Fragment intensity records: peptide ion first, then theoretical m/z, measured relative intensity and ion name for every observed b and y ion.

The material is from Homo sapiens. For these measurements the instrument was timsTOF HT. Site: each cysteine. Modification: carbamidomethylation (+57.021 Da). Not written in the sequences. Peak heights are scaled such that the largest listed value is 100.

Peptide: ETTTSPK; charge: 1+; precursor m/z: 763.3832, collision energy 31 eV
(331.20;100) (y3) / (332.15;36) (b3) / (432.25;43) (y4) / (433.19;62) (b4) / (533.29;62) (y5) / (617.28;29) (b6) / (634.34;21) (y6)

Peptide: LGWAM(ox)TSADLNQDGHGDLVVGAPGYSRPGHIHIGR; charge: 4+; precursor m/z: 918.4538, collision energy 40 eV
(357.19;73) (b3) / (428.23;18) (b4) / (575.26;100) (b5) / (595.37;63) (y5) / (675.36;52) (y12++) / (676.31;73) (b6) / (723.89;50) (y13++) / (763.34;43) (b7)
(787.92;70) (y15++) / (834.38;23) (b8) / (837.45;52) (y16++) / (886.99;69) (y17++) / (949.41;43) (b9) / (1001.04;32) (y19++) / (1029.55;52) (y20++) / (1113.02;49) (b22++)
(1126.59;52) (y22++) / (1184.11;32) (y23++)

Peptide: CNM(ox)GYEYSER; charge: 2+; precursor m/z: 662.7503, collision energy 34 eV
(391.19;100) (y3) / (422.12;59) (b3) / (479.14;42) (b4) / (554.26;91) (y4) / (642.20;52) (b5) / (683.30;60) (y5) / (846.36;61) (y6) / (903.38;75) (y7)
(934.31;46) (b7) / (1050.42;60) (y8)

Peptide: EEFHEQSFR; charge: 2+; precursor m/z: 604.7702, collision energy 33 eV
(322.19;100) (y2) / (537.28;90) (y4) / (543.22;58) (b4) / (666.32;70) (y5) / (803.38;35) (y6) / (950.45;38) (y7)

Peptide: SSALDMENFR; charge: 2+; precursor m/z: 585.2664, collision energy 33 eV
(246.11;11) (b3) / (322.19;13) (y2) / (359.19;5) (b4) / (436.23;33) (y3) / (474.22;12) (b5) / (565.27;19) (y4) / (696.31;37) (y5) / (811.34;100) (y6)
(924.42;25) (y7) / (995.46;22) (y8) / (1082.49;8) (y9)